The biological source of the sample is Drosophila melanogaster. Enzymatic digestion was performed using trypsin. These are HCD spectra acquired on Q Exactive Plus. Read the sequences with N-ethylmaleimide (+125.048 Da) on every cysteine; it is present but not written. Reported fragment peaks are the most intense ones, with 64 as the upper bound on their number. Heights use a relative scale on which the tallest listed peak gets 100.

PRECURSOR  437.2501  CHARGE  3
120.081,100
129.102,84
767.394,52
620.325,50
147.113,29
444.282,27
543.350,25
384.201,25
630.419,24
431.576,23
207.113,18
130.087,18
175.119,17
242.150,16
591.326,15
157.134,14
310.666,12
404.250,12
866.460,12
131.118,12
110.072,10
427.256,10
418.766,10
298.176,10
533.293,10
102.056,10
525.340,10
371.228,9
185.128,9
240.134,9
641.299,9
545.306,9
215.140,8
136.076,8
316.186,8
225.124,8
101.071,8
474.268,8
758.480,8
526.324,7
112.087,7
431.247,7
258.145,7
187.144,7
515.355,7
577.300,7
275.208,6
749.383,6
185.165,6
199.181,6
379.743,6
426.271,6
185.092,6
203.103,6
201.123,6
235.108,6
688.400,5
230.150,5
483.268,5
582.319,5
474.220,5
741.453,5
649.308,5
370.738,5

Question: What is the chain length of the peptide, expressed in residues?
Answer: 11 residues in total.

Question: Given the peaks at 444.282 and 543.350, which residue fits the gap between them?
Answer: The distance between the peaks is 99.068, which fits the residue mass of valine (V), 99.068.

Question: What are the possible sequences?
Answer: KTTLVFSEKEK
Estimated confidence: firm
Other contenders: none in contention

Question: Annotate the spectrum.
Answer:
m/z 102.056: imm(E)
m/z 120.081: imm(F)
m/z 129.102: y(1)-H2O
m/z 130.087: y(1)-NH3
m/z 147.113: y(1)
m/z 185.092: internal TT-H2O
m/z 187.144: internal TL-CO
m/z 203.103: internal TT
m/z 207.113: internal FS-CO
m/z 215.140: internal TL
m/z 230.150: b(2)
m/z 235.108: internal FS
m/z 258.145: y(2)-H2O
m/z 298.176: internal TTL-H2O
m/z 310.666: y(5)^2
m/z 316.186: internal TTL
m/z 384.201: y(6)^2
m/z 404.250: y(3)
m/z 426.271: b(4)-H2O
m/z 427.256: b(4)-NH3
m/z 431.247: parent-H2O^3
m/z 431.576: parent-NH3^3
m/z 444.282: b(4)
m/z 474.220: internal SEKE
m/z 515.355: a(5)
m/z 525.340: b(5)-H2O
m/z 526.324: b(5)-NH3
m/z 533.293: y(4)
m/z 543.350: b(5)
m/z 582.319: b(10)^2
m/z 591.326: y(10)^2
m/z 620.325: y(5)
m/z 749.383: y(6)-H2O
m/z 767.394: y(6)
m/z 866.460: y(7)

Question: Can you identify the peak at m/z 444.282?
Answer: The ion b(4) gives the peak at m/z 444.282; it corresponds to the first 4 residues (KTTL), charge 1+.

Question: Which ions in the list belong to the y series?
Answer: y1, y3, y4, y5, y6, y7 and y10.